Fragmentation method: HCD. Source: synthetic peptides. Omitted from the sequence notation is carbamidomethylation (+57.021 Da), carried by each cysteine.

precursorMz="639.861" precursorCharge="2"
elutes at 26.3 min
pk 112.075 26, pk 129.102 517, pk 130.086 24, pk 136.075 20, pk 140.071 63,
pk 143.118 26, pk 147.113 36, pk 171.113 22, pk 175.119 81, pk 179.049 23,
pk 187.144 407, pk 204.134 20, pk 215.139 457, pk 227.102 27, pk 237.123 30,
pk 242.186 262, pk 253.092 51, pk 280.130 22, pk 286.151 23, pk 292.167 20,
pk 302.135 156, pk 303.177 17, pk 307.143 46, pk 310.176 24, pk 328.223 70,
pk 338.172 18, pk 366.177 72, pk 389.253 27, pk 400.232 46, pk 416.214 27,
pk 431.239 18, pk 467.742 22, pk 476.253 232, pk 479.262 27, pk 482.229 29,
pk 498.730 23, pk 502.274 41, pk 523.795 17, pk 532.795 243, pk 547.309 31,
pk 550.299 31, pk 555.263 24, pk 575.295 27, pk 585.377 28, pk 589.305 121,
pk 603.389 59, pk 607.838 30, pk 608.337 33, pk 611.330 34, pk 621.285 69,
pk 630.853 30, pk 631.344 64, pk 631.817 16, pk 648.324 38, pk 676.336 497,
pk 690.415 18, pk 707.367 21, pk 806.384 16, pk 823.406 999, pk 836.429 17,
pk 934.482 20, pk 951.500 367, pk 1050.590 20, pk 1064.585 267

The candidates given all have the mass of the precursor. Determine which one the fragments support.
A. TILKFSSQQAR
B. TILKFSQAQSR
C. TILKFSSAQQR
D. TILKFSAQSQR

TILKFSSAQQR, choice C. Matched b and y ions per candidate: 13 for A, 12 for B, 15 for C and 13 for D.

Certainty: near certain
Labelled peaks: y7 823.41 | y6 676.34 | b2 215.14 | a2 187.14 | y8 951.50 | y9 1064.59 | int LK 242.19 | y9^2+ 532.80 | y8^2+ 476.25 | y5 589.31 | y1 175.12 | b3 328.22 | p-NH3^2+ 631.34 | b5 603.39 | y4 502.27 | p-H2O^2+ 630.85 | b5-H2O 585.38 | int LKF 389.25 | y2-NH3 286.15 | y8-NH3^2+ 467.74 | y8-NH3 934.48 | b6 690.42 | y3 431.24 | y2 303.18 | y9-H2O^2+ 523.80 | y7-NH3 806.38